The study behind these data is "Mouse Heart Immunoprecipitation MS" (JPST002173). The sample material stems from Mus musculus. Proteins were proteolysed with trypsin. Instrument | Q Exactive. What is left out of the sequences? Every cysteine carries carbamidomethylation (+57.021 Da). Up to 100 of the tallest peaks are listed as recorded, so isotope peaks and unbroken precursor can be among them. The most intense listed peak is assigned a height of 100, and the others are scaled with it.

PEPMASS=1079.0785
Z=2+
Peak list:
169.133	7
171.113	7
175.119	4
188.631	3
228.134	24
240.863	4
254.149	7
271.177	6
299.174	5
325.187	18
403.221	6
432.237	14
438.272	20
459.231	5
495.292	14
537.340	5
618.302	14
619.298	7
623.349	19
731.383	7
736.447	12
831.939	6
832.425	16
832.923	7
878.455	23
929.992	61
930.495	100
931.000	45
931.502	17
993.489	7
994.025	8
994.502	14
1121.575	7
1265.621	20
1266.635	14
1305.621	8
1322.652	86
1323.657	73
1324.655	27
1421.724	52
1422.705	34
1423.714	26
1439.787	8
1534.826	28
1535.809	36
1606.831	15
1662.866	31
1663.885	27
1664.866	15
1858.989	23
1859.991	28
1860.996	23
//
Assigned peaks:
y18^2 iso1	930.495
y12	1322.652
y12 iso1	1323.657
y18^2	929.992
y13	1421.724
y18^2 iso2	931.000
y14 iso1	1535.809
y13 iso1	1422.705
y16	1662.866
y14	1534.826
y18 iso1	1859.991
y12 iso2	1324.655
y16 iso1	1663.885
y13 iso2	1423.714
b3	228.134
y7	878.455
y18 iso2	1860.996
y18	1858.989
y11	1265.621
int(PVGAL)	438.272
b8	623.349
int(GAPV)	325.187
y18^2 iso3	931.502
y16 iso2	1664.866
y3	432.237
y11 iso1	1266.635
y5	618.302
b6	495.292
b9	736.447
y12-NH3	1305.621
y20^2	994.025
b2	171.113
int(PVG)	254.149
y6	731.383
y8	993.489
y9	1121.575
y5 iso1	619.298
a4	271.177
y16^2	831.939
int(PVGALV)	537.340
b4	299.174
y1	175.119
Best match: GLGAPVGALVGGSKDFIGEAWR
How sure: 0.99
Next best: none in contention
Explained intensity: 92%
Source protein: L-threonine aldolase (Tha1, Q6XPS7)
Taxon: Mus musculus
Order not shown by the fragments: G1-L2, P5-V6, G7-A8, G12-S13, G18-E19, A20-W21